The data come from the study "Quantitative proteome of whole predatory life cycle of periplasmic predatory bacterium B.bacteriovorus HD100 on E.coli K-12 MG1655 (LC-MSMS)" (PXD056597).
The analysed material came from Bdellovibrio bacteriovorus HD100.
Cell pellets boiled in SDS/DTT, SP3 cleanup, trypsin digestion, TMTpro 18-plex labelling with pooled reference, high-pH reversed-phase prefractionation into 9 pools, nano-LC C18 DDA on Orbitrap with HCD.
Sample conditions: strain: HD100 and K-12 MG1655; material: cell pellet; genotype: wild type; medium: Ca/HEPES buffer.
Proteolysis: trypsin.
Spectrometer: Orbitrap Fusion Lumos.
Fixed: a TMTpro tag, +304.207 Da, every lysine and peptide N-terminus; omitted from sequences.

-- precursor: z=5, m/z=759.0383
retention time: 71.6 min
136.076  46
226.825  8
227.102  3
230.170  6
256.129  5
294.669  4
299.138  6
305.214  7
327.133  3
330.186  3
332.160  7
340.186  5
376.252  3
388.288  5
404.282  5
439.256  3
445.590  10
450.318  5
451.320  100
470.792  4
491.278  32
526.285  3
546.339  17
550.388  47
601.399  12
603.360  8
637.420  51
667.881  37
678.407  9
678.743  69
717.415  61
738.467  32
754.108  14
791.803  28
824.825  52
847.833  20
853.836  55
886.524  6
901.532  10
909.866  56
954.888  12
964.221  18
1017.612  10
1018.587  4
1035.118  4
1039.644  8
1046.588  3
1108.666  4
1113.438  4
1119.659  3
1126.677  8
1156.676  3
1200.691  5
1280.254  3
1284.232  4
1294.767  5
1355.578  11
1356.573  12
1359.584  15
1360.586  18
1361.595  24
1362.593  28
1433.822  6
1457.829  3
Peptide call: ADPAKNEVPAKPELVSPAYYTSVK
Conf.: firm, 99%
Mods: only the fixed ones | Precursor mass error: -2.9 ppm | Share of listed intensity explained: 76% | Bonds covered: 17 of 23 | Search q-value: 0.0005 | Organism: Bdellovibrio bacteriovorus | Measured neutral mass: 3790.155 Da | Stretches of unproven order: P3-K5, P9-K11, P12-E13, P17-A18
Ions assigned: 451.320 = y1+, 550.388 = y2+, 637.420 = y3+, 738.467 = y4+, 901.532 = y5+, 376.252 = b1+, 491.278 = b2+, 546.339 = b5++, 603.360 = b6++, 667.881 = b7++, 1433.822 = b8+, 717.415 = b8++, 1017.612 = b11++, 678.743 = b11+++, 754.108 = b13+++, 791.803 = b14+++, 824.825 = b15+++, 1280.254 = b16++, 853.836 = b16+++, 909.866 = b18+++, 964.221 = b19+++, 1046.588 = y6-H2O+, 227.102 = int. PE, 256.129 = int. SPA, 299.138 = int. YY-CO, 327.133 = int. YY, 332.160 = int. PAY, 340.186 = int. PEL, 439.256 = int. PELV, 526.285 = int. PELVS, 601.399 = int. PAK, 136.076 = imm(Y), 305.214 = cleaved tag